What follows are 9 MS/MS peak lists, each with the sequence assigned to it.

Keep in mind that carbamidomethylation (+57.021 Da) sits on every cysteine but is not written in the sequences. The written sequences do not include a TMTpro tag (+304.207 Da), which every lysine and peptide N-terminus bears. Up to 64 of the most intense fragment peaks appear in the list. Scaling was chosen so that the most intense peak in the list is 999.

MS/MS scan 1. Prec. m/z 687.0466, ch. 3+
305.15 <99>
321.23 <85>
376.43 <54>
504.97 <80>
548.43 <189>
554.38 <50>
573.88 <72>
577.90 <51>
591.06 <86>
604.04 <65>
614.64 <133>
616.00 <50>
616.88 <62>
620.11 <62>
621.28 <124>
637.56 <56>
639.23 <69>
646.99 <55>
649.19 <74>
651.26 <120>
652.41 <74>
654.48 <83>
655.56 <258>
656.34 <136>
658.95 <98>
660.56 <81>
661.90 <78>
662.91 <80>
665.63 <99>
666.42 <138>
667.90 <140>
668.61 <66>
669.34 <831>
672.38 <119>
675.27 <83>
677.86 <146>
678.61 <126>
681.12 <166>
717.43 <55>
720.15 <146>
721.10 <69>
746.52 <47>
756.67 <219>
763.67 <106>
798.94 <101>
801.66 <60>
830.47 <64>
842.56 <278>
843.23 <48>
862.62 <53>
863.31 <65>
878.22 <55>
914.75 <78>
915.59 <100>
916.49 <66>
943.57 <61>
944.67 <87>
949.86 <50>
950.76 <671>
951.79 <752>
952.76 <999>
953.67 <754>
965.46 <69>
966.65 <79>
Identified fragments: y2 +PK at 548.43; y11 2+ at 720.15; y12 2+ +S at 763.67; y13 2+ +A at 798.94; y14 2+ +S at 842.56; b1 +A at 376.43; b4 +SAS at 621.28; b13 2+ at 756.67; b12-H2O 2+ at 669.34; precursor-H2O 3+ at 681.12
Peptide: ASASPSTSSTSSRPK
Estimated confidence: fairly confident, 90%

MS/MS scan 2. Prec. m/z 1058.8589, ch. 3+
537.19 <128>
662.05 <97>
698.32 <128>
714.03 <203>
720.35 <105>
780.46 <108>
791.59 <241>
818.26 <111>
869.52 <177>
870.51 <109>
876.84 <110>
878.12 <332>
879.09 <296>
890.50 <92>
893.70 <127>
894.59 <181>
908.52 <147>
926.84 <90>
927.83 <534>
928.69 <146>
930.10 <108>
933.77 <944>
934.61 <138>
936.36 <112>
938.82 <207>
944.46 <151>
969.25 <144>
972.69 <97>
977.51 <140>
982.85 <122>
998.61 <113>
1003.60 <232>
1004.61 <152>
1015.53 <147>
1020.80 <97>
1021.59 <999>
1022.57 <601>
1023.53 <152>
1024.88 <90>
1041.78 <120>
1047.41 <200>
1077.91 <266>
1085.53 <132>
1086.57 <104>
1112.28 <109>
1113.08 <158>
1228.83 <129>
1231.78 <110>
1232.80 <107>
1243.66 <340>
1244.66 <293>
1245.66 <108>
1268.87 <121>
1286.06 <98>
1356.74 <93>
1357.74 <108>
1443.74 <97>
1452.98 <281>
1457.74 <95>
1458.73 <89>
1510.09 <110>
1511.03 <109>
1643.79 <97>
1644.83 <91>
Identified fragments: y9 at 869.52; y10 +E at 998.61; y11 +S at 1085.53; y13 +GT at 1243.66; y14 +L at 1356.74; y15 +T at 1457.74; y17 +GE at 1643.79; y19 2+ +AA at 893.70; y21 2+ +TG at 972.69; y23 2+ +PL at 1077.91; y27 2+ at 1286.06; y29 3+ +ND at 933.77; b4 at 720.35; b6 +ST at 908.52; b7 +I at 1021.59; b9 +PL at 1231.78; b6-H2O at 890.50; b7-H2O at 1003.60; y9 iso1 at 870.51; b7 iso1 at 1022.57; y11 iso1 at 1086.57; y13 iso1 at 1244.66; y15 iso1 at 1458.73; y17 iso1 at 1644.83
Peptide: ANDDSTIPLTGAAGETLGTSEGTSAGSHPR
Estimated confidence: fairly confident, 90%

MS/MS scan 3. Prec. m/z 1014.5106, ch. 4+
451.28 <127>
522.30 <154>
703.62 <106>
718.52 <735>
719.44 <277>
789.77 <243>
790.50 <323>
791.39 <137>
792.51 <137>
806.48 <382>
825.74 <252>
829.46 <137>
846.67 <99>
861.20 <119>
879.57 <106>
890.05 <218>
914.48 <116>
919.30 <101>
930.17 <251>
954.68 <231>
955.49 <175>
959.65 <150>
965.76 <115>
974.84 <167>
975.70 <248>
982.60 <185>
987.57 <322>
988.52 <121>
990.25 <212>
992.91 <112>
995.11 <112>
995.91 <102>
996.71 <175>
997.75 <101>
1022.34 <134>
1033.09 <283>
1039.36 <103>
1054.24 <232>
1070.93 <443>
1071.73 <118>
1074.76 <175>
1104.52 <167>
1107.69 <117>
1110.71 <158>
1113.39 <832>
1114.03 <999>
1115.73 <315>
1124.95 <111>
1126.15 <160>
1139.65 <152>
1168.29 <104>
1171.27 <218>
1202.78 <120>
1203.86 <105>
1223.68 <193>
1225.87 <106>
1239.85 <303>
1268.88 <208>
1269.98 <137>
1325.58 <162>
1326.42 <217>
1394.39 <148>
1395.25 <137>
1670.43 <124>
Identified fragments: y1 +K at 451.28; y2 +A at 522.30; y4 +PV at 718.52; y5 +Q at 846.67; y6 +L at 959.65; y9 +PVL at 1268.88; y13 2+ at 861.20; y16 2+ +QID at 1039.36; y17 2+ +A at 1074.76; b5 at 790.50; b13 2+ at 825.74; b14 2+ +E at 890.05; b15 2+ +E at 954.68; b16 2+ +A at 990.25; b17 2+ +Q at 1054.24; b18 2+ +I at 1110.71; b19 2+ +D at 1168.29; b20 2+ +D at 1225.87; b23 2+ +EAH at 1394.39; b26 3+ +PVL at 1033.09; b27 3+ +L at 1070.93; b28 3+ +Q at 1113.39; y5-NH3 at 829.46; y10 2+ or b10 2+ at 703.62; b22 2+ or y22 2+ at 1325.58; y4 iso1 at 719.44; b5 iso1 at 791.39; y9 iso1 at 1269.98
Peptide: LEGADHSCTMGDAEEAQIDDEAHPVLLQPVAK
Estimated confidence: confident, 99%

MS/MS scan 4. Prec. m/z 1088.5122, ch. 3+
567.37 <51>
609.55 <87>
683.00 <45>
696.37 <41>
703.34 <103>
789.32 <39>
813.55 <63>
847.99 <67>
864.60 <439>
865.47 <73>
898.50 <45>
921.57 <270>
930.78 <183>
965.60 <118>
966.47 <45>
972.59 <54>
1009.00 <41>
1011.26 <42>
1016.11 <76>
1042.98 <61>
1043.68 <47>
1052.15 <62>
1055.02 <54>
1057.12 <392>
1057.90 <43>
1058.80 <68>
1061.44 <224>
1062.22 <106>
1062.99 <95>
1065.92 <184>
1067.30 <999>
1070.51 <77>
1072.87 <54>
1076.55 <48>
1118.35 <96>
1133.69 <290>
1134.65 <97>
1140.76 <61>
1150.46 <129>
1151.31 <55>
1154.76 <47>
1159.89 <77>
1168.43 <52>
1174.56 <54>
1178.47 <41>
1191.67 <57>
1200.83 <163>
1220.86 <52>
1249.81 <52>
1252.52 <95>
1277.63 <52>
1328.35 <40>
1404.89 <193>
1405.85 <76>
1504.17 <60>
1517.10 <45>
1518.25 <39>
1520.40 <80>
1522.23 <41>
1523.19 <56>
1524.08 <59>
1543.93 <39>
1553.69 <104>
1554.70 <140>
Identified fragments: y3 +GTK at 609.55; y6 +PAS at 864.60; y7 +T at 965.60; y9 +PA at 1133.69; y9 2+ at 567.37; y10 +S at 1220.86; y12 +PS at 1404.89; b9 at 1140.76; b10 +H at 1277.63; b11 2+ +S at 683.00; b13 2+ +CT at 813.55; b15 2+ +SM(+15.99) at 930.78; b18 2+ +PSS at 1065.92; b20 2+ +PA at 1150.46; b21 2+ +T at 1200.83; b24 2+ +PAS at 1328.35; b18-H2O 2+ at 1057.12; b7-H2O or b15-H2O 2+ at 921.57; y6 iso1 at 865.47; y7 iso1 at 966.47; y9 iso1 at 1134.65; y12 iso1 at 1405.85
Peptide: SSSSASQSNHSCTSM(+15.99)PSSPATPASGTK
Estimated confidence: fairly confident, 90%

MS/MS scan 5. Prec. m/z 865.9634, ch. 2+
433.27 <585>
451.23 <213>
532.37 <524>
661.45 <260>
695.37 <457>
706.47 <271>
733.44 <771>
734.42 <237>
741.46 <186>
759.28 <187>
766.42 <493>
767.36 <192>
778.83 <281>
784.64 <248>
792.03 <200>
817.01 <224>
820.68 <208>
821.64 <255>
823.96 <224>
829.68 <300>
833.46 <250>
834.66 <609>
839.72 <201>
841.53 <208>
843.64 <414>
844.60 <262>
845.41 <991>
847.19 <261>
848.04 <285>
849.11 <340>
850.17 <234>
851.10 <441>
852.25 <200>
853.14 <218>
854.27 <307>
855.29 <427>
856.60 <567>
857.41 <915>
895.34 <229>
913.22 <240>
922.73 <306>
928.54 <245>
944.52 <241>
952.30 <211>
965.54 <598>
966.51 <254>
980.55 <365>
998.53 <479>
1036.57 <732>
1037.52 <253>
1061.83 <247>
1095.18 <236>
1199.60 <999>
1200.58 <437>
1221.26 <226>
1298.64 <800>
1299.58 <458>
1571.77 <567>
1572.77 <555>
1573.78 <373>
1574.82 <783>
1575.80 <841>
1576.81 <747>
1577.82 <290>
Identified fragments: y6 at 733.44; y8 +TM at 965.54; y9 +A at 1036.57; y10 +Y at 1199.60; y11 +V at 1298.64; b1 +Q at 433.27; b2 +V at 532.37; b3 +Y at 695.37; b4 +A at 766.42; b6 +TM at 998.53; b6-H2O at 980.55; y6 iso1 at 734.42; b4 iso1 at 767.36; y8 iso1 at 966.51; y9 iso1 at 1037.52; y10 iso1 at 1200.58; y11 iso1 at 1299.58
Peptide: QVYATMPINSFR
Estimated confidence: confident, 99%

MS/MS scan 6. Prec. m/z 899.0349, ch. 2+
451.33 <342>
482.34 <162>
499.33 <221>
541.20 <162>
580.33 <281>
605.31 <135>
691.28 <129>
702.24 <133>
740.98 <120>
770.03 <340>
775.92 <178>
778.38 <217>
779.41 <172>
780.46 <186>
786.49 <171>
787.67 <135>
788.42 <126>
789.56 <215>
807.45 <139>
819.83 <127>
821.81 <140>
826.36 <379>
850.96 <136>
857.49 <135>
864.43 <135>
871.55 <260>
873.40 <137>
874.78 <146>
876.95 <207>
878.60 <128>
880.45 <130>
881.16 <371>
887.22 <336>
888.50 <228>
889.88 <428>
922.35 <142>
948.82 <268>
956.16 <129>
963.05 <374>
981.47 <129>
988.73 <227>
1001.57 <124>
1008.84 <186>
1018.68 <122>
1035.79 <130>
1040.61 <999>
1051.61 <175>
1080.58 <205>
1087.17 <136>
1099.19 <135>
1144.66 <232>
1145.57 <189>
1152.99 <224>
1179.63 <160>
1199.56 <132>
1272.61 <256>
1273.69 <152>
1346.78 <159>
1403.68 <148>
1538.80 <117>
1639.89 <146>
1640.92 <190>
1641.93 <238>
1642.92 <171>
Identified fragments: y1 +K at 451.33; y2 +E at 580.33; y4 +TV at 780.46; b4 at 789.56; b5 +V at 888.50; b9 at 1346.78; precursor-H2O 2+ at 889.88
Peptide: LELEVETVEK
Estimated confidence: fairly confident, 90%

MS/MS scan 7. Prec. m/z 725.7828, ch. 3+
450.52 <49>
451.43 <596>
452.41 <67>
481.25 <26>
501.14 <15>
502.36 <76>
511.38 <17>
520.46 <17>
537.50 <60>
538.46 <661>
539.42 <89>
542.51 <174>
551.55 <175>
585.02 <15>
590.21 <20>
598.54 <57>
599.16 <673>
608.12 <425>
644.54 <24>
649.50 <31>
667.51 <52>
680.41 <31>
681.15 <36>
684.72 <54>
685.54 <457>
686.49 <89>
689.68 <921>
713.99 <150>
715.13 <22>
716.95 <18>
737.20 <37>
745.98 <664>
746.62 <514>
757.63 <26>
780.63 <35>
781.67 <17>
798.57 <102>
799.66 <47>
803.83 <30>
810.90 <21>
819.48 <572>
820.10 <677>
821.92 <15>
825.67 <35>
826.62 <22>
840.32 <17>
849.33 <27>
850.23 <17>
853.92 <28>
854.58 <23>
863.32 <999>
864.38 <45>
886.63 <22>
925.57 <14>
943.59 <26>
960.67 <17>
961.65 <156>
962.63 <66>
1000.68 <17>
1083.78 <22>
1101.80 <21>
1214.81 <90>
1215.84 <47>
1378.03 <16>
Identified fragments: y1 +K at 451.43; y2 +S at 538.46; y3 +F at 685.54; y4 +L at 798.57; y5 +Y at 961.65; b3 +LII at 644.54; b4 +L at 757.63; b5 +E at 886.63; b6 +N at 1000.68; b7 +T at 1101.80; b7 2+ at 551.55; b8 +I at 1214.81; b8 2+ at 608.12; b9 2+ +Y at 689.68; b10 2+ +L at 745.98; b11 2+ +F at 819.48; b12 2+ +S at 863.32; y3-H2O at 667.51; y4-H2O at 780.63; y5-H2O at 943.59; b7-H2O at 1083.78; b7-H2O 2+ at 542.51; b8-H2O 2+ at 599.16; b10-H2O 2+ at 737.20; y1 iso1 at 452.41; y2 iso1 at 539.42; y3 iso1 at 686.49; y4-H2O iso1 at 781.67; y4 iso1 at 799.66; y5 iso1 at 962.63; b8 iso1 at 1215.84
Peptide: LIILENTIYLFSK
Estimated confidence: confident, 99%

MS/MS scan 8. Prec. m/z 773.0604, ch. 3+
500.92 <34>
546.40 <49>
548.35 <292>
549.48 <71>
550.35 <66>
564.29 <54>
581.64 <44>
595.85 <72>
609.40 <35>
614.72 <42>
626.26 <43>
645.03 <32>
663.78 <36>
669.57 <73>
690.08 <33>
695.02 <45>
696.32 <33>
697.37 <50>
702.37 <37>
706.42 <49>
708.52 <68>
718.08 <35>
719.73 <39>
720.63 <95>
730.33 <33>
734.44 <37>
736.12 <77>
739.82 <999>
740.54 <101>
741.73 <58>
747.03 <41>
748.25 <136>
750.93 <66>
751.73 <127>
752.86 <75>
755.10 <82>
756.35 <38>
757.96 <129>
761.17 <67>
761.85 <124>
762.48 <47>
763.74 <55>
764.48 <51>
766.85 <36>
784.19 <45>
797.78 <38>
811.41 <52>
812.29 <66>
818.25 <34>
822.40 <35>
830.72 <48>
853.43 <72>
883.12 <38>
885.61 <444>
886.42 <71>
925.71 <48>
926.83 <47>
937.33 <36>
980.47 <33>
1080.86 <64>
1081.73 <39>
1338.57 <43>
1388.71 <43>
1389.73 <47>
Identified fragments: y2 +PK at 548.35; y3 +C at 708.52; y4 +N at 822.40; y6 +GT at 980.47; y7 2+ +F at 564.29; y10 2+ +QCV at 757.96; b2 +LQ at 546.40; b3 +C at 706.42; b10 2+ at 748.25; b12 2+ +NC at 885.61; b10-H2O 2+ at 739.82; y2 iso1 at 549.48
Peptide: LQCPQCVFGTNCPK
Estimated confidence: fairly confident, 90%

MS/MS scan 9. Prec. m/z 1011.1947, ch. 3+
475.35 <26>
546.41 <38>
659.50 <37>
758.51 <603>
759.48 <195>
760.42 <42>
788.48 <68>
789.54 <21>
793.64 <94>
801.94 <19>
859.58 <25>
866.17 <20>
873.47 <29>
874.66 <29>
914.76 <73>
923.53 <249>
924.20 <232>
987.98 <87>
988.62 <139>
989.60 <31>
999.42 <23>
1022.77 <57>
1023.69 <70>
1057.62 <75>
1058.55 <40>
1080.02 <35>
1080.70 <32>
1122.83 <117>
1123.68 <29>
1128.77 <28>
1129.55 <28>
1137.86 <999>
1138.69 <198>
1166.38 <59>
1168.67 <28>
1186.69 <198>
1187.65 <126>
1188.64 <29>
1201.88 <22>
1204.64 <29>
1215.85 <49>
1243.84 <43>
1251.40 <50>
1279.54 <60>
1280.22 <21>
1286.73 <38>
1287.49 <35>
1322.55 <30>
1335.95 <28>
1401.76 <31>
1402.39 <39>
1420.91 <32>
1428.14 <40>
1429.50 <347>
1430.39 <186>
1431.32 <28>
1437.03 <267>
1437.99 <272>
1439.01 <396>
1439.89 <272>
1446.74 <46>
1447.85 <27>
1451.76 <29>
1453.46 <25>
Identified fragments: y8 at 758.51; y9 +D at 873.47; y12 +EAL at 1186.69; y15 2+ +RQD at 793.64; y19 2+ at 1022.77; y21 2+ +AE at 1122.83; y23 2+ +LE at 1243.84; y25 2+ +LA at 1335.95; b2 +GL at 475.35; b3 +A at 546.41; b4 +L at 659.50; b5 +E at 788.48; b6 +A at 859.58; b7 +E at 988.62; b9 +SE at 1204.64; b11 +LE at 1446.74; b13 2+ +RQ at 866.17; b14 2+ +D at 923.53; b15 2+ +E at 987.98; b16 2+ +A at 1023.69; b17 2+ +L at 1080.02; b18 2+ +D at 1137.86; b20 2+ +GV at 1215.85; b21 2+ +A at 1251.40; b22 2+ +A at 1286.73; b25 2+ +AVD at 1429.50; y12-H2O at 1168.67; y8 iso1 at 759.48; b5 iso1 at 789.54; b7 iso1 at 989.60; y12 iso1 at 1187.65; b11 iso1 at 1447.85
Peptide: GLALEAESELERQDEALDGVAAAVDR
Estimated confidence: confident, 99%

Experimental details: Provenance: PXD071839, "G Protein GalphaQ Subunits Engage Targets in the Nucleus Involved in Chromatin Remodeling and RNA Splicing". Source species: Homo sapiens. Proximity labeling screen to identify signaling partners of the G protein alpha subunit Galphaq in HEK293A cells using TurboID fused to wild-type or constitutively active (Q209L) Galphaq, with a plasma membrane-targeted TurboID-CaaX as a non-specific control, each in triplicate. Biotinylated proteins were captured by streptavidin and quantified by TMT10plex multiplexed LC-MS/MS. Sample details: strain: HEK293A; material: cells; extract: streptavidin pulldown of biotinylated proteins; multiplexed conditions: Galphaq(Q209L)-TurboID, Galphaq(wild type)-TurboID, TurboID-CaaX control. Digestion of the proteins employed trypsin. The instrument was Orbitrap Fusion, and the fragmentation method was CID. Fragment tolerance: 0.5 m/z.